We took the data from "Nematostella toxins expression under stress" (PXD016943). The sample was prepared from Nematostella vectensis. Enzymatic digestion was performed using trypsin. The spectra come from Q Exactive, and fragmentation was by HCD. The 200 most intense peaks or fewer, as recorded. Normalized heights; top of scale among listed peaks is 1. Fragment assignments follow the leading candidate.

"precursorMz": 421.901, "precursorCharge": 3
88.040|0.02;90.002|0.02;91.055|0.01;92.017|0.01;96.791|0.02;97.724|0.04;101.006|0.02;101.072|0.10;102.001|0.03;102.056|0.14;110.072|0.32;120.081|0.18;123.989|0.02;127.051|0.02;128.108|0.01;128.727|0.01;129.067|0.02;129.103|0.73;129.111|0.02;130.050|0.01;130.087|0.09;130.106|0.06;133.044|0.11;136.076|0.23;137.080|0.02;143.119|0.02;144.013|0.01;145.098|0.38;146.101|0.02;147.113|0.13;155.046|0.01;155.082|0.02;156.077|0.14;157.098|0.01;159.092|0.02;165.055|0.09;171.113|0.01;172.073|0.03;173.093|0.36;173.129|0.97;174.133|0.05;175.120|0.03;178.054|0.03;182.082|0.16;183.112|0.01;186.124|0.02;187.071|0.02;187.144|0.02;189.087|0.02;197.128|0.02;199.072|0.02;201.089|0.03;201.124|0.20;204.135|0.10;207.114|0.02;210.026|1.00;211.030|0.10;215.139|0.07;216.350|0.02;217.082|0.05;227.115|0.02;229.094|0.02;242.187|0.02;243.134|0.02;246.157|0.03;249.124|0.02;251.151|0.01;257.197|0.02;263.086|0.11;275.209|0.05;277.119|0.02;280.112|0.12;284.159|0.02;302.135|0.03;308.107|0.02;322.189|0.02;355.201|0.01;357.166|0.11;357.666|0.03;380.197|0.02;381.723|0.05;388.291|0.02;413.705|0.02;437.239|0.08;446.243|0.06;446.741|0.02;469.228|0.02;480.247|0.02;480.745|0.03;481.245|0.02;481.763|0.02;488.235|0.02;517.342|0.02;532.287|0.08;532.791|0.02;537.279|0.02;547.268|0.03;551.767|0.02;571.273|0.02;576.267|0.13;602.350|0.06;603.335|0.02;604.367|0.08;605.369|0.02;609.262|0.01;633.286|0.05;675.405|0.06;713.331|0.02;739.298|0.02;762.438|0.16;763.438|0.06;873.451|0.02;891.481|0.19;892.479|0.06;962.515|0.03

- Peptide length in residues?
  A total of 12 residues.

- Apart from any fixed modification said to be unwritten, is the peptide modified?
  None.

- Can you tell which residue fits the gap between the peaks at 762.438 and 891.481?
  The distance between the peaks is 129.043, which fits the residue mass of glutamate (E), 129.043.

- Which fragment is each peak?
  * 147.113 = y(1)
* 275.209 = y(2)
* 388.291 = y(3)
* 604.367 = y(5)
* 675.405 = y(6)
* 762.438 = y(7)
* 381.723 = y(7)(2+)
* 891.481 = y(8)
* 446.243 = y(8)(2+)
* 962.515 = y(9)
* 481.763 = y(9)(2+)
* 532.287 = y(10)(2+)
* 201.124 = b(2)
* 129.103 = y(1)-H2O
* 130.087 = y(1)-NH3
* 257.197 = y(2)-H2O
* 437.239 = y(8)-H2O(2+)
* 183.112 = b(2)-H2O
* 284.159 = b(3)-H2O
* 355.201 = b(4)-H2O
* 571.273 = b(6)-H2O
* 173.129 = a(2)
* 302.135 = internal-TAE
* 102.056 = Imm-E
* 174.133 = a(2)+i
* 446.741 = y(8)(2+)+i
* 532.791 = y(10)(2+)+i
* 605.369 = y(5)+i
* 763.438 = y(7)+i
* 892.479 = y(8)+i

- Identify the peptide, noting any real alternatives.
  * SLTAESASELKK (near certain)

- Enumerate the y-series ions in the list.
  y1, y2, y3, y5, y6, y7, y8, y9 and y10.

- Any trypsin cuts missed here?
  1 missed, following K11.

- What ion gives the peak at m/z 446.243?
  The signal at m/z 446.243 corresponds to y(8)(2+), namely the last 8 residues (ESASELKK), charge 2+.